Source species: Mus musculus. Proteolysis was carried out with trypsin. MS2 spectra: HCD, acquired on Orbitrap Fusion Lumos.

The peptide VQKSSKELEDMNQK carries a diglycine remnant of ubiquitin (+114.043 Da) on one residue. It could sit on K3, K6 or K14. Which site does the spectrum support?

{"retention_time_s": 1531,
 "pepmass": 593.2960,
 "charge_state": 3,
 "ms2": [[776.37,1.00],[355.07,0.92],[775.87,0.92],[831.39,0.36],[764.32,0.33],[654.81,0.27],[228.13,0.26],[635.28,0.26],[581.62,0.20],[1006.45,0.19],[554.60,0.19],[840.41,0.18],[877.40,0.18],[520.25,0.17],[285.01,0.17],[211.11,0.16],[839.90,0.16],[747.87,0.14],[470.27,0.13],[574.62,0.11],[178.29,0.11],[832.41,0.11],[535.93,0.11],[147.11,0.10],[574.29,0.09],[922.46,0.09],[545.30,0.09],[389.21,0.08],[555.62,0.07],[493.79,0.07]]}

K3, not K6, is consistent with b3 at 470.27 and y11^2 at 654.81. Modification at K3 explains y5 at 635.28, y11^2 at 654.81 and y6 at 764.32; modification at K14 does not. The modification is assigned to K3: VQK(gg)SSKELEDMNQK.

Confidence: 0.98
Ions assigned:
y1: 147.11
b2-NH3: 211.11
b2: 228.13
y3: 389.21
b3: 470.27
y4: 520.25
y5: 635.28
y11^2: 654.81
y6: 764.32
y12^2: 775.87
y12^2 13C: 776.37
y13-NH3^2: 831.39
y13^2: 839.90
y13^2 13C: 840.41
y7: 877.40
y8: 1006.45